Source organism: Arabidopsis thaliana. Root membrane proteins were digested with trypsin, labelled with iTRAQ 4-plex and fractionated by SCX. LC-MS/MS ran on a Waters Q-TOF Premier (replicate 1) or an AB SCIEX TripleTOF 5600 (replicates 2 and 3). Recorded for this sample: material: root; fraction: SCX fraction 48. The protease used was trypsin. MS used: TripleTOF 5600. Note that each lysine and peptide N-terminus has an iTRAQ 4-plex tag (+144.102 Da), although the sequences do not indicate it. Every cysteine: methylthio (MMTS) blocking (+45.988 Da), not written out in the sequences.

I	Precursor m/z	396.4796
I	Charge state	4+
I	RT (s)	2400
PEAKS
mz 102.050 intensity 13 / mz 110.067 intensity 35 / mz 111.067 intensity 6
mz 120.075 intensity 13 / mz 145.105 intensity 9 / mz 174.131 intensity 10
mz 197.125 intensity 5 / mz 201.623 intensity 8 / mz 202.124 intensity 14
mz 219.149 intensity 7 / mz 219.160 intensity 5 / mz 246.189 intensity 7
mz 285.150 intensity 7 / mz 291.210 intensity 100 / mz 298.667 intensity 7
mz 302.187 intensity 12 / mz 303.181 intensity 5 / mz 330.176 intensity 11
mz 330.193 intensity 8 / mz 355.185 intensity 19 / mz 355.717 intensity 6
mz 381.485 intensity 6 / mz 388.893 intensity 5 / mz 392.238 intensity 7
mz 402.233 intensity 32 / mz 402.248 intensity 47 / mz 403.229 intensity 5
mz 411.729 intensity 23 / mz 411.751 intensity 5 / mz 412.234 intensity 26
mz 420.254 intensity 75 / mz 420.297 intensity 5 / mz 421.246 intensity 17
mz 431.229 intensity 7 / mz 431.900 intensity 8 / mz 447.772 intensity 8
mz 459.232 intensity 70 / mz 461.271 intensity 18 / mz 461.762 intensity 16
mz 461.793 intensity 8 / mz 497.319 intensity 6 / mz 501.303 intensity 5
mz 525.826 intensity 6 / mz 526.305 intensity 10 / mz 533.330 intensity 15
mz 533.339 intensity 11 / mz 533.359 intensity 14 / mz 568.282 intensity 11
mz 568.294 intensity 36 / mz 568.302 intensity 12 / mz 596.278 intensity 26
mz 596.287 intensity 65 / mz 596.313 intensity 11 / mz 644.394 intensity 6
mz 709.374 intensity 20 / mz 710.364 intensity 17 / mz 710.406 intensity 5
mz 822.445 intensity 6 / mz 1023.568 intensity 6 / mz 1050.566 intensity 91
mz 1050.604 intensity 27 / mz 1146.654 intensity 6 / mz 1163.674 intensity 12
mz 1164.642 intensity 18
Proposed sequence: GQEHLLVELEK
How sure: 0.99
Modified residues: only the fixed ones
Formula: C65[13C]6H119N17[15N]2O21
Calculated monoisotopic mass: 1581.8970 Da
Precursor error: -4.9 ppm
Intensity explained: 54%
Bond coverage: 9 of 10
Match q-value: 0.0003
Order taken from the database: G1-Q2
Marked peaks: y1 = 291.210, y2 = 420.254, y3 = 533.339, b2 = 330.193, b3 = 459.232, b4 = 596.287, b5 = 709.374, b5 2+ = 355.185, b6 = 822.445, b6 2+ = 411.729, b7 2+ = 461.271, b8 = 1050.566, b9 = 1163.674, y2-H2O = 402.248, y2-NH3 = 403.229, a3 = 431.229, a4 = 568.294